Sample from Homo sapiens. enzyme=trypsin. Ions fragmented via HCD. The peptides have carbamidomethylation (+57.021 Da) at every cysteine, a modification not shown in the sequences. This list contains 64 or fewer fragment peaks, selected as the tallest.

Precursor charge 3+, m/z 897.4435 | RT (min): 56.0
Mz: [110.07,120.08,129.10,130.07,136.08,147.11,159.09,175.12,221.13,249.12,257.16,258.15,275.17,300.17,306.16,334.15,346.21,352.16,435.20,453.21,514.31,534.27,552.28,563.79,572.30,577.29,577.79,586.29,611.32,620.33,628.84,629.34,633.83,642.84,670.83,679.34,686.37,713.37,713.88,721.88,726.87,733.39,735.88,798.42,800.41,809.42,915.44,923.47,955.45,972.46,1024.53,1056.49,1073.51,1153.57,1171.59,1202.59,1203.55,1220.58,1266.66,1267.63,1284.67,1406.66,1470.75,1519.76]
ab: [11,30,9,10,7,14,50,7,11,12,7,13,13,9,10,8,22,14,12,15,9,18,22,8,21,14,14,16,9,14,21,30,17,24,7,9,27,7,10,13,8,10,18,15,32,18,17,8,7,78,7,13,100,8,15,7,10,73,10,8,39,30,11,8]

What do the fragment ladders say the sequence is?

Given a precursor m/z of 897.4435 and a charge of 3+, the neutral mass equals 2689.309 Da.

The y series goes from the C-terminus, and its starting value is water plus a proton (19.018):
y1 147.11: +128.09 = K
y2 275.17: +128.06 = Q
y3 346.21: +71.04 = A
y5 629.34: +283.13 = tentatively P + W, order unknown
y6 686.37: +57.03 = G
y7 800.41: +114.04 = N
y8 915.44: +115.03 = D
y9 972.46: +57.02 = G
y10 1073.51: +101.05 = T
y11 1220.58: +147.07 = F
y12 1406.66: +186.08 = W
Last y -> MH+ (whole peptide): 1283.66 = an unresolved gap

The b series goes from the N-terminus, and its starting value is a proton (1.007):
b? 352.16: +351.15 = an unresolved gap
b? 453.21: +101.05 = T
b? 552.28: +99.07 = V
b? 809.42: +257.14 = tentatively E + K, or R + T, order unknown
b? 923.47: +114.05 = N
b? 1171.59: +248.12 = tentatively F + T, order unknown
b? 1284.67: +113.08 = L/I
b? 1470.75: +186.08 = W

Reading, N- to C-terminus: <gap 351.15>TV<gap 257.14>N<gap 248.12>LWFTGDNG<gap 283.13>AQK (unresolved stretches are given as masses). Leu and Ile weigh the same, so both are written L.

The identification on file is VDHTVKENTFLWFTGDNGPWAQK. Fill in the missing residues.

351.15 = VDH (calculated 351.154)
257.14 = KE (calculated 257.138)
248.12 = TF (calculated 248.116)
283.13 = PW (calculated 283.132)
Its calculated mass is 2689.293 Da, and the precursor gives 2689.309.

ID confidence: very strong
Matched peaks:
  110.07 imm. H
  120.08 imm. F
  129.10 y1-H2O
  147.11 y1
  159.09 imm. W
  221.13 int(TF-CO)
  249.12 int(TF)
  257.16 y2-H2O
  258.15 y2-NH3
  275.17 y2
  300.17 int(LW)
  334.15 b3-H2O
  346.21 y3
  352.16 b3
  435.20 b4-H2O
  453.21 b4
  534.27 b5-H2O
  552.28 b5
  577.29 b10-H2O 2+
  577.79 b10-H2O 2+ isotope
  586.29 b10 2+
  629.34 y5
  633.83 b11-H2O 2+
  642.84 b11 2+
  686.37 y6
  726.87 b12-H2O 2+
  735.88 b12 2+
  800.41 y7
  809.42 b7
  915.44 y8
  923.47 b8
  972.46 y9
  1056.49 y10-NH3
  1073.51 y10
  1153.57 b10-H2O
  1171.59 b10
  1203.55 y11-NH3
  1220.58 y11
  1266.66 b11-H2O
  1284.67 b11
  1406.66 y12
  1470.75 b12